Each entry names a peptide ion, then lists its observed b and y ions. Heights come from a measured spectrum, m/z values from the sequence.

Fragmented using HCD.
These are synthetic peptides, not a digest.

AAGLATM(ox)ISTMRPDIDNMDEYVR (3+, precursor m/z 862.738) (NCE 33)
143.08 30 b2
175.12 64 y1
200.10 79 b3
313.19 31 b4
384.22 8 b5
437.25 10 y3
485.27 3 b6
566.29 60 y4
632.31 2 b7
681.32 6 y5
683.80 3 y11++
761.85 7 y12++
812.36 4 y6
827.37 11 y13++
877.90 21 y14++
921.41 100 y15++
926.40 53 y7
977.95 63 y16++
1041.43 12 y8
1051.47 23 y17++
1075.48 4 b20++
1101.99 42 y18++
1137.51 48 y19++
1154.51 29 y9
1222.57 7 y21++
1269.54 3 y10
1366.59 32 y11

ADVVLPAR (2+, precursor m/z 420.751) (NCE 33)
175.12 47 y1
187.07 19 b2
228.65 1 y4++
246.16 2 y2
286.14 30 b3
343.21 59 y3
385.21 2 b4
456.29 91 y4
555.36 100 y5
654.43 27 y6
769.46 6 y7

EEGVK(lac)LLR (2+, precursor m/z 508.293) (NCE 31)
175.12 41 y1
259.09 8 b2
288.20 37 y2
301.21 12 y4++
316.11 4 b3
350.74 9 y5++
379.25 6 y6++
401.29 61 y3
415.18 1 b4
443.77 1 y7++
601.40 100 y4
615.30 1 b5
700.47 12 y5
757.49 72 y6
886.54 3 y7

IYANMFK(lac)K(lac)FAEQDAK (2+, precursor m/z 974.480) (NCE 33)
147.11 26 y1
218.15 37 y2
277.15 88 b2
333.18 34 y3
348.19 50 b3
461.24 33 y4
462.23 22 b4
590.28 39 y5
593.28 27 b5
661.32 64 y6
808.38 100 y7
808.39 100 b12++
1008.50 92 y8
1208.62 68 y9
1355.68 61 y10
1486.72 19 y11
1487.72 25 b11
1600.77 12 y12
1671.80 16 y13

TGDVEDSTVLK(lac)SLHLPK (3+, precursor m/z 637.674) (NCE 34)
147.11 25 y1
159.08 45 b2
244.17 70 y2
274.10 100 b3
357.25 23 y3
373.17 6 b4
494.31 16 y4
502.21 4 b5
504.32 6 y8++
553.85 6 y9++
604.37 5 y10++
607.39 8 y5
617.24 4 b6
647.89 6 y11++
694.42 41 y6
705.40 14 y12++
769.92 20 y13++
777.89 4 b14++
819.46 8 y14++
894.54 50 y7
905.48 4 y16++
1007.62 55 y8
1106.69 19 y9
1207.74 7 y10
1294.77 8 y11
1409.80 8 y12

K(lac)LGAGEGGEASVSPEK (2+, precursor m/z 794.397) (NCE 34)
147.11 70 y1
276.16 11 y2
314.21 9 b2
371.23 12 b3
373.21 100 y3
442.27 20 b4
452.22 13 y9++
460.24 59 y4
871.42 21 b9

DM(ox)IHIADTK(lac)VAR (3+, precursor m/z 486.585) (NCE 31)
175.12 42 y1
246.16 51 y2
263.07 8 b2
273.17 11 y4++
313.65 6 b5++
323.70 9 y5++
345.22 100 y3
349.17 1 b6++
376.15 2 b3
381.21 2 y6++
406.68 5 b7++
457.21 3 b8++
473.27 1 y8++
513.21 27 b4
541.80 9 y9++
545.34 26 y4
626.30 13 b5
646.39 15 y5
671.86 1 y11++
697.33 8 b6
761.42 12 y6
812.36 13 b7
832.45 10 y7
913.41 7 b8
945.54 3 y8
1082.60 1 y9
1113.52 1 b9